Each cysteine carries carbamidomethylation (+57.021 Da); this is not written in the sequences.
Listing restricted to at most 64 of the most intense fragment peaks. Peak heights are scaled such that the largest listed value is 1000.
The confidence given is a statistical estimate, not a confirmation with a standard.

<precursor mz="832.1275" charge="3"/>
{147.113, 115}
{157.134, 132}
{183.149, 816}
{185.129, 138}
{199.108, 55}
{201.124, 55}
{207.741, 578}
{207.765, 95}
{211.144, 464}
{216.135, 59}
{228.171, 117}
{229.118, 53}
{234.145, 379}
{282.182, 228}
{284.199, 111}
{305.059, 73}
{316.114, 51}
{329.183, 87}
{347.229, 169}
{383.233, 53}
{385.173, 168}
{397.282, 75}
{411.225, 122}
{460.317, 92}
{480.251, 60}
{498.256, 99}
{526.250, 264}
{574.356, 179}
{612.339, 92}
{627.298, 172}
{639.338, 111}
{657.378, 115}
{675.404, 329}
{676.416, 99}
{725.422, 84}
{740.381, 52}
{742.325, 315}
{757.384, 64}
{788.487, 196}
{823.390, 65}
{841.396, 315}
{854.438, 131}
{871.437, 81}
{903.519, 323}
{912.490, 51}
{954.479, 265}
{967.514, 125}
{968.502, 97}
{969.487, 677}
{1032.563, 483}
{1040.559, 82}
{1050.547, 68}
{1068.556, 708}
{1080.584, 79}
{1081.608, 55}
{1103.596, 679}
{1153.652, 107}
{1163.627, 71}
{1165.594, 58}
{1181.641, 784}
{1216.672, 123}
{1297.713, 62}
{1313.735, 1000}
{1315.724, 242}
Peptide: KVPTADLEDVLPLAEDITNILSK, probability 99%
Elemental formula: C111H188N26O38; Precursor mass error: +1.2 ppm; Intensity explained: 70%; Backbone bonds with an ion: 17 of 22; Species: Homo sapiens; Residues whose order the peaks leave open: K1-V2, P3-D6, E8-D9
Ion assignments:
{147.113, 115} <y1>
{157.134, 132} <int(LA-CO)>
{183.149, 816} <?>
{185.129, 138} <int(LA)>
{199.108, 55} <int(PT)>
{201.124, 55} <int(LS)>
{207.741, 578} <?>
{207.765, 95} <?>
{211.144, 464} <b2-NH3>
{216.135, 59} <y2-H2O>
{228.171, 117} <b2>
{229.118, 53} <int(DL)>
{234.145, 379} <y2>
{282.182, 228} <int(PLA)>
{284.199, 111} <?>
{305.059, 73} <?>
{316.114, 51} <int(AED)>
{329.183, 87} <int(ITN)>
{347.229, 169} <y3>
{383.233, 53} <?>
{385.173, 168} <int(PTAD)>
{397.282, 75} <?>
{411.225, 122} <int(PLAE)>
{460.317, 92} <y4>
{480.251, 60} <?>
{498.256, 99} <int(PTADL)>
{526.250, 264} <int(PLAED)>
{574.356, 179} <y5>
{612.339, 92} <b6>
{627.298, 172} <int(PTADLE)>
{639.338, 111} <int(PLAEDI)>
{657.378, 115} <y12++>
{675.404, 329} <y6>
{676.416, 99} <?>
{725.422, 84} <b7>
{740.381, 52} <?>
{742.325, 315} <?>
{757.384, 64} <?>
{788.487, 196} <y7>
{823.390, 65} <?>
{841.396, 315} <?>
{854.438, 131} <?>
{871.437, 81} <?>
{903.519, 323} <y8>
{912.490, 51} <?>
{954.479, 265} <?>
{967.514, 125} <?>
{968.502, 97} <?>
{969.487, 677} <b9>
{1032.563, 483} <y9>
{1040.559, 82} <a10>
{1050.547, 68} <b10-H2O>
{1068.556, 708} <b10>
{1080.584, 79} <?>
{1081.608, 55} <?>
{1103.596, 679} <y10>
{1153.652, 107} <a11>
{1163.627, 71} <b11-H2O>
{1165.594, 58} <?>
{1181.641, 784} <b11>
{1216.672, 123} <y11>
{1297.713, 62} <?>
{1313.735, 1000} <y12>
{1315.724, 242} <?>

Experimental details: Species in the dataset: Homo sapiens and Mus musculus. The study develops an improved cisterna magna sampling method that yields larger volumes of blood-free cerebrospinal fluid from individual mice. Mouse CSF from wild-type mice at 3, 6 and 12 months, including repeated sampling of the same mice, was profiled by label-free proteomics and compared with human CSF from subjects without neurological disease. Conditions of this sample: clinical group: no history of neurological disease; material: cerebrospinal fluid. Cleavage enzyme: trypsin. These are HCD spectra acquired on Q Exactive.